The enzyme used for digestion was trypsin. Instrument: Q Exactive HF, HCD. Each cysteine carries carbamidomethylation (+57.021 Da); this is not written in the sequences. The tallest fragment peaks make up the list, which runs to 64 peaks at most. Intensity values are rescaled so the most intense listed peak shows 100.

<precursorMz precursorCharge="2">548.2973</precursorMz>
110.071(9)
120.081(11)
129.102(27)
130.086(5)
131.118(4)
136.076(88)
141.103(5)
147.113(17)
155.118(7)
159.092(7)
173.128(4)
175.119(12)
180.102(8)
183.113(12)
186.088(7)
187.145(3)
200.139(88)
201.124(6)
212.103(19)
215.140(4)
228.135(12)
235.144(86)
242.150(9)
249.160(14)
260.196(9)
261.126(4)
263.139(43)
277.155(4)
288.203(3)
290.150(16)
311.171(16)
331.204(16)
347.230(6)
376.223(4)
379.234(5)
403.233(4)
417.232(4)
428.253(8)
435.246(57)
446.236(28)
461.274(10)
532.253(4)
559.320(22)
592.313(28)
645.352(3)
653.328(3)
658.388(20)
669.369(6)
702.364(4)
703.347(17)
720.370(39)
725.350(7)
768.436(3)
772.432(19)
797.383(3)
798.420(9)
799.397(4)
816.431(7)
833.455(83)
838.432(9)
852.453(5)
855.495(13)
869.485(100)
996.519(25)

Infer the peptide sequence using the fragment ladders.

Charge 2+ and m/z 548.2973 put the neutral mass of the precursor at 1094.580 Da.

y series, C-terminal end first, starting from the mass of water plus a proton (19.018):
y1 147.113: +128.095 = K
y2 260.196: +113.083 = L/I
y3 347.230: +87.034 = S
y4 461.274: +114.044 = N
y5 592.313: +131.039 = M
y6 720.370: +128.057 = Q
y7 833.455: +113.085 = L/I
y8 996.519: +163.064 = Y
Gap from the last y ion to MH+: 99.07 = V

b ladder, read from the N-terminal end, beginning with a proton (1.007):
b2 263.139: +262.132 = a gap consistent with V + Y
b3 376.223: +113.084 = L/I

Result: VYLQMNSLK, 1094.579 Da (calculated). Note that the steps do not separate L from I.

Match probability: 0.99
What each peak is:
y1 147.113
y2 260.196
y3 347.230
y4 461.274
y5 592.313
y6 720.370
y7 833.455
y7++ 417.232
y8 996.519
b2 263.139
b3 376.223
y1-H2O 129.102
y1-NH3 130.086
y6-H2O 702.364
y6-NH3 703.347
y7-NH3 816.431
a2 235.144
int. SL-CO 173.128
int. SL-H2O 183.113
int. SL 201.124
int. LQ 242.150
int. YL-CO 249.160
int. YL 277.155
Imm-Y 136.076